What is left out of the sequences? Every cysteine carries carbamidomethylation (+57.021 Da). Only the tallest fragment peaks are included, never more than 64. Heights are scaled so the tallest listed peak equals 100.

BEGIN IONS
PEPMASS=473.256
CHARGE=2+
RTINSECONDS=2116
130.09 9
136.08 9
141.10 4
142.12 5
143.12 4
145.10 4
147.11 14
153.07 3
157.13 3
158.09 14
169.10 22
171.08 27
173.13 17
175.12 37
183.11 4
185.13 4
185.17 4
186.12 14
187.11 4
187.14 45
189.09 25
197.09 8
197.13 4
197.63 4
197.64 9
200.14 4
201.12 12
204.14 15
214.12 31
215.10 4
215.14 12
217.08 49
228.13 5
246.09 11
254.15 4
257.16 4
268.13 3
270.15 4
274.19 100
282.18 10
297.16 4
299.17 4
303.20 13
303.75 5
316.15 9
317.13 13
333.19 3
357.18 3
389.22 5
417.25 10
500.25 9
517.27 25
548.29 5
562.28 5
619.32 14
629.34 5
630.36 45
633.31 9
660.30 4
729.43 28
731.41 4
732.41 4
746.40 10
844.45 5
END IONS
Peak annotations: {"175.12": "y(1)", "274.19": "y(2)", "389.22": "y(3)", "517.27": "y(4)", "630.36": "y(5)", "729.43": "y(6)", "844.45": "y(7)", "217.08": "b(2)", "316.15": "b(3)", "158.09": "y(1)-NH3", "257.16": "y(2)-NH3", "500.25": "y(4)-NH3", "189.09": "a(2)", "187.11": "int(DV-CO)", "215.10": "int(DV)", "357.18": "int(LQD)"}
Peptide candidates:
#1 TDVLQDVR, probability 99%
Modifications: none | Chemical formula: C39H68N12O15 | Monoisotopic mass: 944.4927 Da | Backbone bonds with an ion: 7 of 7 | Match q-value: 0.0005 | Species: Equus caballus | Precursor neutral mass: 944.497 Da | Stretches of unproven order: none
Further peaks fit a co-eluting peptide: VNLAMNVGK (2+, m/z 473.27): y(1) 147.11, y(2) 204.14, b(2) 214.12, y(3) 303.20, y(4) 417.25, y(5) 548.29, y(6) 619.32, y(7) 732.41

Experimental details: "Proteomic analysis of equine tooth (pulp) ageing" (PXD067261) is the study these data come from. Taxon: Equus caballus. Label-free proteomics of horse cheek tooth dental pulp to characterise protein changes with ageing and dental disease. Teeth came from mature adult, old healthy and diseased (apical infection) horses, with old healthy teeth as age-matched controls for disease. The sample: material: dental pulp of cheek tooth; extract: guanidine hydrochloride extract. Cleaved with trypsin. Acquired on Q Exactive HF.